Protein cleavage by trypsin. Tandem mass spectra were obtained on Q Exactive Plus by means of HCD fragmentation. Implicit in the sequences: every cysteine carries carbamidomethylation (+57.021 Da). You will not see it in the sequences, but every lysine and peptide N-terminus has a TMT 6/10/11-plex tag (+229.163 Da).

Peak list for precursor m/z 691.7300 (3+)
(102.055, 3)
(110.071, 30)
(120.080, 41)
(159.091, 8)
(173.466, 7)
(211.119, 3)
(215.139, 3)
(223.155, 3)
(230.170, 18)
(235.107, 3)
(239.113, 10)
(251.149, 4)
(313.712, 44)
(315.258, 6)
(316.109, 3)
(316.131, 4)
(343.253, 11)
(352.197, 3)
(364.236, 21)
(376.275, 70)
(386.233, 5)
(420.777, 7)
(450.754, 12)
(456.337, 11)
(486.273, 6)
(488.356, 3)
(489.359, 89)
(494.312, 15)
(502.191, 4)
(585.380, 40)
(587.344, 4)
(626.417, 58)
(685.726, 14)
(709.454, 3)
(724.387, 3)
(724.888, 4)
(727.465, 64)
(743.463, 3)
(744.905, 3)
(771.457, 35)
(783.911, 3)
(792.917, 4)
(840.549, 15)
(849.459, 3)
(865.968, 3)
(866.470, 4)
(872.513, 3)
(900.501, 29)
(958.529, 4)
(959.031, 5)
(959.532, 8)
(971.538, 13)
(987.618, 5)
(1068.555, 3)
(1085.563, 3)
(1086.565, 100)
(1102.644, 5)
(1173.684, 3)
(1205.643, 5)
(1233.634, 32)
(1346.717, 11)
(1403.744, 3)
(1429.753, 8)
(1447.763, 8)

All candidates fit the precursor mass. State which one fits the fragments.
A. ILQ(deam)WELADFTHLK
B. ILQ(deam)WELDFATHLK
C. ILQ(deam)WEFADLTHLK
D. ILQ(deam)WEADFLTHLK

D fits best. Matched b and y ion counts: 19 for A, 19 for B, 22 for C and 27 for D.

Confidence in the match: 0.99
Matched peaks: 376.275 -> y1, 489.359 -> y2, 626.417 -> y3, 313.712 -> y3++, 727.465 -> y4, 364.236 -> y4++, 840.549 -> y5, 420.777 -> y5++, 987.618 -> y6, 494.312 -> y6++, 1102.644 -> y7, 1173.684 -> y8, 587.344 -> y8++, 744.905 -> y10++, 865.968 -> y12++, 343.253 -> b1, 456.337 -> b2, 585.380 -> b3, 771.457 -> b4, 900.501 -> b5, 971.538 -> b6, 1086.565 -> b7, 1233.634 -> b8, 1346.717 -> b9, 1447.763 -> b10, 792.917 -> b11++, 849.459 -> b12++, 709.454 -> y4-H2O, 1068.555 -> b7-H2O, 1429.753 -> b10-H2O, 783.911 -> b11-H2O++, 315.258 -> a1, 743.463 -> a4, 1205.643 -> a8, 685.726 -> p-H2O+++, 211.119 -> int. TH-CO, 215.139 -> int. LT, 223.155 -> int. HL-CO, 239.113 -> int. TH, 251.149 -> int. HL, 316.131 -> int. Q(deam)W, 352.197 -> int. LTH, 502.191 -> int. WEAD, 102.055 -> imm E, 110.071 -> imm H, 120.080 -> imm F, 159.091 -> imm W, 230.170 -> tag ion, 866.470 -> y12++ 13C